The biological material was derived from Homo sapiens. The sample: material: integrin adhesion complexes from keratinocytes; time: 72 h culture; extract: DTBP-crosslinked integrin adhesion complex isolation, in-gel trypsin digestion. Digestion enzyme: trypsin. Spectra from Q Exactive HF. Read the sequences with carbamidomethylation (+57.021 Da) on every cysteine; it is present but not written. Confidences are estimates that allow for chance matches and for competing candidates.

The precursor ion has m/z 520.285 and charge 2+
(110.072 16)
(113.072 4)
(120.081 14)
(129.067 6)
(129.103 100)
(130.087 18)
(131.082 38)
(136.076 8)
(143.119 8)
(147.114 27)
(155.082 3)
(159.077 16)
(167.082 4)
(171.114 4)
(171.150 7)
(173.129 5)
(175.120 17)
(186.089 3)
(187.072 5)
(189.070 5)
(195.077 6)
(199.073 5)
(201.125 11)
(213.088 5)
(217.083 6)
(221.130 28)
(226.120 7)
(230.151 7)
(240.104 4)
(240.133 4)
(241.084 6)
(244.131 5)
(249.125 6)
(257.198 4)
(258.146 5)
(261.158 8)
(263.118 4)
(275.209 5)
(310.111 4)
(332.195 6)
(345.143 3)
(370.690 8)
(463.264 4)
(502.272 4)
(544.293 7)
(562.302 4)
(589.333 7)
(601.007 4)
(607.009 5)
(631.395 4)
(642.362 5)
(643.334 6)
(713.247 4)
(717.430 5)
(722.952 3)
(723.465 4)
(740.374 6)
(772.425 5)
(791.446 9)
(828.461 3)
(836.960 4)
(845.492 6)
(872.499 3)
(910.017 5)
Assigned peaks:
147.114: y1 +K
261.158: y2 +N
562.302: y4 +W[+15.9949]V
791.446: y6 +TK
249.125: b2 +TF
129.103: y1-H2O
130.087: y1-NH3
244.131: y2-NH3
544.293: y4-H2O
221.130: a2
120.081: imm F
Proposed peptide: TFTKW[+15.9949]VNK
P(correct): 60%
Could also be: none of these, probability 40%
Neutral mass: 1038.555 Da